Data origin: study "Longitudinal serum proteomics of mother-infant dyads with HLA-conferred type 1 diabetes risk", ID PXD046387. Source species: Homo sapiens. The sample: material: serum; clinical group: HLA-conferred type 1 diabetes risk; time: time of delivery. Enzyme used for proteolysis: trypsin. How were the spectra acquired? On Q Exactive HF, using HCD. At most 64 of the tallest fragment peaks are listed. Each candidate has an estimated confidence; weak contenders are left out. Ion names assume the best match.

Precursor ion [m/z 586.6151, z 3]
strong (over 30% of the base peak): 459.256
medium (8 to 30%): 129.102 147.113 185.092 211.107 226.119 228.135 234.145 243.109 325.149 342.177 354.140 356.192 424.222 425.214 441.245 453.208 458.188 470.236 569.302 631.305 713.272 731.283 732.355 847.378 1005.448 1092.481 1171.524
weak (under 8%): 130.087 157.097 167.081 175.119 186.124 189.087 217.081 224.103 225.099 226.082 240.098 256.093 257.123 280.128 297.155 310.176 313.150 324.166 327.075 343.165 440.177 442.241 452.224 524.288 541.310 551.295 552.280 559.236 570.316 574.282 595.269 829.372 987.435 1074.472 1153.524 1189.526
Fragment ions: 147.11 y_1 +K, 234.15 y_2 +S, 459.26 y_4 +PQ, 574.28 y_5 +D, 631.31 y_6 +G, 732.36 y_7 +T, 847.38 y_8 +D, 1005.45 y_10 +GT, 1092.48 y_11 +S, 1189.53 y_12 +P, 595.27 y_12^2, 228.14 b_2 +VQ, 356.19 b_3 +Q, 470.24 b_4 +N, 569.30 b_5 +V, 129.10 y_1-H2O, 130.09 y_1-NH3, 441.25 y_4-H2O, 829.37 y_8-H2O, 987.44 y_10-H2O, 1074.47 y_11-H2O, 1171.52 y_12-H2O, 211.11 b_2-NH3, 452.22 b_4-H2O, 453.21 b_4-NH3, 551.30 b_5-H2O, 552.28 b_5-NH3, 442.24 a_4, 541.31 a_5, 157.10 internal-PS-CO, 167.08 internal-PS-H2O, 185.09 internal-PS, 189.09 internal-TD-CO, 217.08 internal-TD, 226.12 internal-PQ, 243.11 internal-QN, 257.12 internal-QQ, 313.15 internal-PQS, 342.18 internal-QNV, 458.19 internal-PSGTD, 559.24 internal-PSGTDT
Rank 1: VQQNVPSGTDTGDPQSK (0.99)
Modified residues: none
Calculated monoisotopic mass: 1756.8228 Da
Mass error: +0.4 ppm
Share of listed intensity explained: 78%
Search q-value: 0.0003
Protein match: Apolipoprotein L1 (APOL1, O14791)
Protein positions: 34-50
Species: Homo sapiens
Stretches of unproven order: V1-Q2, G8-T9, P14-Q15